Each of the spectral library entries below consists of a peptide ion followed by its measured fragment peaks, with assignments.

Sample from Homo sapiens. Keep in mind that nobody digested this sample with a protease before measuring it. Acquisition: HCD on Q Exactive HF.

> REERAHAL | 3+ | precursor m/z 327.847
m_z=70.066, intensity=73
m_z=72.082, intensity=20
m_z=74.061, intensity=12
m_z=84.045, intensity=18, assignment=immonium E-H2O
m_z=84.081, intensity=52
m_z=86.097, intensity=290, assignment=immonium L/I
m_z=98.930, intensity=10
m_z=98.985, intensity=1000
m_z=98.988, intensity=14
m_z=102.056, intensity=25, assignment=immonium E
m_z=104.071, intensity=12
m_z=110.072, intensity=122, assignment=immonium H
m_z=112.087, intensity=17, assignment=immonium R-NH3
m_z=116.995, intensity=10
m_z=129.102, intensity=96
m_z=132.102, intensity=123, assignment=y(1)
m_z=154.086, intensity=68
m_z=156.077, intensity=34
m_z=157.134, intensity=22
m_z=171.113, intensity=18
m_z=172.097, intensity=17
m_z=173.092, intensity=21
m_z=174.992, intensity=402
m_z=176.989, intensity=114
m_z=187.097, intensity=82
m_z=196.144, intensity=12
m_z=197.129, intensity=29
m_z=203.139, intensity=43, assignment=y(2)
m_z=205.642, intensity=42
m_z=212.845, intensity=14
m_z=233.631, intensity=13
m_z=247.628, intensity=10
m_z=251.000, intensity=35
m_z=251.137, intensity=118
m_z=252.997, intensity=38
m_z=260.469, intensity=52
m_z=286.151, intensity=69, assignment=b(2)
m_z=307.672, intensity=20
m_z=321.670, intensity=28, assignment=b(5)++
m_z=323.957, intensity=14
m_z=324.207, intensity=11
m_z=346.678, intensity=13
m_z=367.689, intensity=44
m_z=376.202, intensity=191
m_z=381.685, intensity=27, assignment=b(6)-NH3++
m_z=390.199, intensity=317, assignment=b(6)++
m_z=411.721, intensity=122
m_z=425.718, intensity=42, assignment=b(7)++
m_z=434.723, intensity=80
m_z=625.305, intensity=11, assignment=b(5)-NH3
Certainty: 98%

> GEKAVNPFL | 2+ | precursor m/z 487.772
m_z=70.066, intensity=1000, assignment=immonium P
m_z=72.082, intensity=385, assignment=immonium V
m_z=84.045, intensity=28, assignment=immonium E-H2O
m_z=84.081, intensity=103, assignment=immonium K-NH3
m_z=86.097, intensity=469, assignment=immonium L/I
m_z=87.056, intensity=29, assignment=immonium N
m_z=88.040, intensity=25
m_z=101.072, intensity=19
m_z=102.056, intensity=42, assignment=immonium E
m_z=110.072, intensity=26
m_z=115.087, intensity=64
m_z=118.087, intensity=17
m_z=120.081, intensity=149, assignment=immonium F
m_z=129.103, intensity=182
m_z=132.102, intensity=340, assignment=y(1)
m_z=136.076, intensity=23
m_z=141.066, intensity=26
m_z=143.118, intensity=46, assignment=int. AV-CO
m_z=157.134, intensity=21
m_z=159.077, intensity=55, assignment=a(2)
m_z=159.092, intensity=53
m_z=159.113, intensity=22
m_z=171.113, intensity=28, assignment=int. AV
m_z=173.093, intensity=24
m_z=173.129, intensity=108
m_z=187.072, intensity=42, assignment=b(2)
m_z=187.108, intensity=55
m_z=201.087, intensity=23
m_z=201.124, intensity=59
m_z=212.919, intensity=40
m_z=212.932, intensity=19
m_z=217.134, intensity=160, assignment=int. PF-CO
m_z=219.134, intensity=331
m_z=244.093, intensity=35
m_z=245.129, intensity=62, assignment=int. PF
m_z=279.171, intensity=70, assignment=y(2)
m_z=291.648, intensity=39, assignment=b(6)-NH3++
m_z=299.100, intensity=20
m_z=300.161, intensity=64, assignment=b(6)++
m_z=326.176, intensity=25
m_z=334.691, intensity=18
m_z=340.173, intensity=30, assignment=b(7)-NH3++
m_z=348.687, intensity=52, assignment=b(7)++
m_z=359.121, intensity=23
m_z=368.194, intensity=28, assignment=b(4)-H2O
m_z=376.223, intensity=69, assignment=y(3)
m_z=386.205, intensity=35, assignment=b(4)
m_z=396.225, intensity=33
m_z=412.184, intensity=37
m_z=413.251, intensity=17, assignment=int. KAVN
m_z=454.195, intensity=23
m_z=483.221, intensity=102
m_z=485.273, intensity=51, assignment=b(5)
m_z=490.268, intensity=17, assignment=y(4)
m_z=527.213, intensity=18
m_z=542.186, intensity=35
m_z=554.295, intensity=28
m_z=560.198, intensity=33
m_z=582.289, intensity=117, assignment=b(6)-NH3
m_z=599.316, intensity=384, assignment=b(6)
m_z=624.231, intensity=21
m_z=630.295, intensity=17
m_z=630.394, intensity=25
m_z=641.256, intensity=22
Certainty: 99%

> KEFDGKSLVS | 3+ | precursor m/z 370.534
m_z=84.081, intensity=253, assignment=immonium K-NH3
m_z=86.097, intensity=227, assignment=immonium L/I
m_z=88.040, intensity=49, assignment=y(1)-H2O
m_z=88.765, intensity=11
m_z=91.058, intensity=346
m_z=101.060, intensity=15
m_z=101.108, intensity=14, assignment=a(1)
m_z=106.050, intensity=446, assignment=y(1)
m_z=110.072, intensity=19
m_z=111.045, intensity=36
m_z=120.081, intensity=24, assignment=immonium F
m_z=129.055, intensity=95
m_z=129.102, intensity=189
m_z=147.065, intensity=71
m_z=149.045, intensity=16
m_z=155.118, intensity=19
m_z=167.056, intensity=23
m_z=173.129, intensity=96
m_z=183.150, intensity=11
m_z=185.165, intensity=20
m_z=186.124, intensity=19
m_z=199.181, intensity=12
m_z=201.124, intensity=46
m_z=212.945, intensity=11
m_z=240.134, intensity=39, assignment=b(2)-H2O
m_z=241.119, intensity=16, assignment=b(2)-NH3
m_z=258.145, intensity=14, assignment=b(2)
m_z=266.999, intensity=27
m_z=268.979, intensity=52
m_z=285.010, intensity=705
m_z=299.062, intensity=29
m_z=303.020, intensity=45
m_z=319.690, intensity=23
m_z=339.039, intensity=17
m_z=355.070, intensity=1000
m_z=373.081, intensity=49
m_z=375.207, intensity=13
m_z=379.179, intensity=19
m_z=387.693, intensity=22, assignment=b(7)-H2O++
m_z=388.188, intensity=11, assignment=b(3)-NH3
m_z=396.699, intensity=12, assignment=b(7)++
m_z=402.246, intensity=20
m_z=405.213, intensity=15, assignment=b(3)
m_z=439.243, intensity=27
m_z=441.725, intensity=15
m_z=444.236, intensity=14, assignment=b(8)-H2O++
m_z=453.240, intensity=18, assignment=b(8)++
m_z=480.266, intensity=11
m_z=488.778, intensity=26
m_z=498.267, intensity=20
m_z=501.314, intensity=20
m_z=520.241, intensity=26, assignment=b(4)
m_z=577.261, intensity=12, assignment=b(5)
m_z=594.289, intensity=33
m_z=705.358, intensity=33, assignment=b(6)
m_z=756.369, intensity=11
Certainty: 99%

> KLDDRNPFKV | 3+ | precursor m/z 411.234
m_z=86.097, intensity=273, assignment=immonium L/I
m_z=101.108, intensity=38, assignment=a(1)
m_z=102.056, intensity=23
m_z=102.092, intensity=21
m_z=110.072, intensity=57
m_z=118.087, intensity=189, assignment=y(1)
m_z=120.081, intensity=111, assignment=immonium F
m_z=129.102, intensity=1000
m_z=132.102, intensity=62
m_z=136.076, intensity=40
m_z=147.113, intensity=31
m_z=152.071, intensity=24
m_z=154.123, intensity=92
m_z=184.074, intensity=26
m_z=196.134, intensity=61
m_z=197.165, intensity=74
m_z=214.122, intensity=53
m_z=225.160, intensity=24, assignment=b(2)-NH3
m_z=229.155, intensity=31, assignment=y(2)-NH3
m_z=246.182, intensity=104, assignment=y(2)
m_z=270.170, intensity=184
m_z=276.171, intensity=21
m_z=334.142, intensity=41
m_z=340.187, intensity=24, assignment=b(3)-NH3
m_z=351.182, intensity=22
m_z=352.152, intensity=222
m_z=357.214, intensity=30, assignment=b(3)
m_z=363.182, intensity=81, assignment=b(6)-NH3++
m_z=365.180, intensity=25
m_z=365.680, intensity=27
m_z=371.696, intensity=31, assignment=b(6)++
m_z=372.534, intensity=25
m_z=380.727, intensity=22, assignment=y(6)++
m_z=386.179, intensity=27, assignment=int. DRN
m_z=394.186, intensity=67
m_z=399.882, intensity=52
m_z=405.555, intensity=70, assignment=parent-NH3+++
m_z=415.712, intensity=69
m_z=420.223, intensity=30, assignment=b(7)++
m_z=422.224, intensity=21
m_z=429.733, intensity=23, assignment=y(7)-NH3++
m_z=438.242, intensity=48, assignment=y(7)++
m_z=446.221, intensity=23
m_z=471.247, intensity=104
m_z=479.760, intensity=104
m_z=485.243, intensity=22, assignment=b(8)-NH3++
m_z=493.758, intensity=42, assignment=b(8)++
m_z=495.755, intensity=32, assignment=y(8)++
m_z=501.206, intensity=32, assignment=int. DDRN
m_z=502.763, intensity=43
m_z=543.788, intensity=22, assignment=y(9)-NH3++
m_z=549.292, intensity=22, assignment=b(9)-NH3++
m_z=552.296, intensity=94, assignment=y(9)++
m_z=557.804, intensity=27, assignment=b(9)++
m_z=558.298, intensity=70
m_z=566.810, intensity=97
m_z=614.289, intensity=68
m_z=630.299, intensity=47
m_z=725.359, intensity=34, assignment=b(6)-NH3
m_z=745.328, intensity=52
m_z=830.415, intensity=40
m_z=858.411, intensity=102
m_z=873.421, intensity=43
m_z=986.509, intensity=45, assignment=b(8)
Certainty: 99%